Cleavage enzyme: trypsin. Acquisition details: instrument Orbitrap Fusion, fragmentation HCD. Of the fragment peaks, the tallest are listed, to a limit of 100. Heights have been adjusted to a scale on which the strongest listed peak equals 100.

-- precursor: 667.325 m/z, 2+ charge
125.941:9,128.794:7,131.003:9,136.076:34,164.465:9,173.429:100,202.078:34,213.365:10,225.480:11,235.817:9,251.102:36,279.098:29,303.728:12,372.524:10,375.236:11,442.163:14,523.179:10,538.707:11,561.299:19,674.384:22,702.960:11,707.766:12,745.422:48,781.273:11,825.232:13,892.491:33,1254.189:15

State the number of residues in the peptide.
Number of residues: 11.

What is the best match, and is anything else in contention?
DYYFALAN[Deamidated]TVR - 98%

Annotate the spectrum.
imm Y	136.08
a2	251.10
b2	279.10
y3	375.24
b3	442.16
y5	561.30
y6	674.38
y7	745.42
y8	892.49

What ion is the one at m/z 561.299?
The peak at m/z 561.299 is the ion y5, which here means the last 5 residues (ANTVR), charge 1+.

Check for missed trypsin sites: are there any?
None present.

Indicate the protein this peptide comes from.
Alpha-1,4 glucan phosphorylase (pygma, A0A1S3L2W8, Salmo salar), residues 51 to 61; it is shared, with other genes numbering 1.

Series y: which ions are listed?
y3, y5, y6, y7 and y8.